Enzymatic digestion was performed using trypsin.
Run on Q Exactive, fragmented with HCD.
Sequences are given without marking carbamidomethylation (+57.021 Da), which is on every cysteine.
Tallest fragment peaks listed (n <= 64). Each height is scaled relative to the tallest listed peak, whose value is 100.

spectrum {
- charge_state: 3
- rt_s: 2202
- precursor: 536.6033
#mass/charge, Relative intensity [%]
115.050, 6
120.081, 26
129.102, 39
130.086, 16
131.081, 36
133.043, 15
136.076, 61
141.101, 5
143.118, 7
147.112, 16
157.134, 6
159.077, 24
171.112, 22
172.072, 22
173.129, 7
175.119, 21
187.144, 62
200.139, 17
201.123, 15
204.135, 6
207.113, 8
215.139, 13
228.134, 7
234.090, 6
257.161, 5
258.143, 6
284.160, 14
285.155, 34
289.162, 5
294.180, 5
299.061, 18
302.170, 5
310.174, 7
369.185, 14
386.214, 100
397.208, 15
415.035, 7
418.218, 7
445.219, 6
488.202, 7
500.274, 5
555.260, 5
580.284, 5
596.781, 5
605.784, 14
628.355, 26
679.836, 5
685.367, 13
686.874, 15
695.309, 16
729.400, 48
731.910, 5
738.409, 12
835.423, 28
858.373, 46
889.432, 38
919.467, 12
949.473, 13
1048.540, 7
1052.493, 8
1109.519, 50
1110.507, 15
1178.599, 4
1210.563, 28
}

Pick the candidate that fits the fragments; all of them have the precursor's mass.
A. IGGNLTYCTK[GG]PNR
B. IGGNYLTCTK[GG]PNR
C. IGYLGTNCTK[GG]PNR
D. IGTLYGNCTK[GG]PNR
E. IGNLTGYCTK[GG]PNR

Answer: E
Matched b and y ions stand at 10 for A, 9 for B, 8 for C, 8 for D and 14 for E.

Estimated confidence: 0.99
Fragment ions:
- 131.081: TG-28 internal
- 133.043: C(cam) immonium
- 136.076: Y immonium
- 143.118: a2
- 159.077: TG internal
- 171.112: b2
- 172.072: GN internal
- 175.119: y1
- 187.144: LT-28 internal
- 200.139: NL-28 internal
- 215.139: LT internal
- 228.134: NL internal
- 257.161: a3
- 285.155: b3
- 289.162: y2
- 369.185: y3-17
- 386.214: y3
- 445.219: y6(2+)
- 555.260: y8(2+)
- 596.781: y9-18(2+)
- 605.784: y9(2+)
- 628.355: y4
- 729.400: y5
- 889.432: y6
- 1052.493: y7
- 1109.519: y8
- 1210.563: y9